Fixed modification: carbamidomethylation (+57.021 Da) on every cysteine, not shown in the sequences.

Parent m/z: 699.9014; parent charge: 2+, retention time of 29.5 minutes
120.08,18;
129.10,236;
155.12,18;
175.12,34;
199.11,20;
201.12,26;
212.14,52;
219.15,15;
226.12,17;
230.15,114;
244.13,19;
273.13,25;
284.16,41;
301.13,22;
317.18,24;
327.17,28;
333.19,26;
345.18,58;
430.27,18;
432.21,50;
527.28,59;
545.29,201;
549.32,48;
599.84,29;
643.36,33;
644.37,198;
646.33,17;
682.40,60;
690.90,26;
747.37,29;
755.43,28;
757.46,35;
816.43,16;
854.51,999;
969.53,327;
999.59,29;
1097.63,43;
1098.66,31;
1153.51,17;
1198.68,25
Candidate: LSTKDPLPTIASR
Match probability: 99%
Chemical formula: C61H107N17O20; Theoretical neutral mass: 1397.7878 Da; Intensity explained: 82%; From protein: Large ribosomal subunit protein mL37 (MRPL37, Q9BZE1); Protein positions: 230-242; Stretches of unproven order: P8-I10, A11-S12
Identified fragments:
120.08,18 [unknown];
129.10,236 [unknown];
155.12,18 [unknown];
175.12,34 [y_1];
199.11,20 [internal-PT];
201.12,26 [b_2];
212.14,52 [internal-TK-H2O];
219.15,15 [unknown];
226.12,17 [unknown];
230.15,114 [internal-TK];
244.13,19 [internal-KD];
273.13,25 [unknown];
284.16,41 [b_3-H2O];
301.13,22 [unknown];
317.18,24 [internal-STK];
327.17,28 [internal-TKD-H2O];
333.19,26 [y_3];
345.18,58 [internal-TKD];
430.27,18 [b_4];
432.21,50 [internal-STKD];
527.28,59 [b_5-H2O];
545.29,201 [b_5];
549.32,48 [y_10++];
599.84,29 [y_11++];
643.36,33 [y_12++];
644.37,198 [y_6];
646.33,17 [unknown];
682.40,60 [unknown];
690.90,26 [precursor-H2O++];
747.37,29 [unknown];
755.43,28 [b_7];
757.46,35 [y_7];
816.43,16 [unknown];
854.51,999 [y_8];
969.53,327 [y_9];
999.59,29 [unknown];
1097.63,43 [y_10];
1098.66,31 [unknown];
1153.51,17 [unknown];
1198.68,25 [y_11]

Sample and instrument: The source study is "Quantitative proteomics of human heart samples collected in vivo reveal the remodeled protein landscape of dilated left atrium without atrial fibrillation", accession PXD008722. The sample comes from Homo sapiens. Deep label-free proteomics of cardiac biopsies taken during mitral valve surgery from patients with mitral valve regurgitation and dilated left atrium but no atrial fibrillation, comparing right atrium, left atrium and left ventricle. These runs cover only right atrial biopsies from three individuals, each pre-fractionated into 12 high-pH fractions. Enzyme: trypsin. Instrument and fragmentation method: Q Exactive, HCD.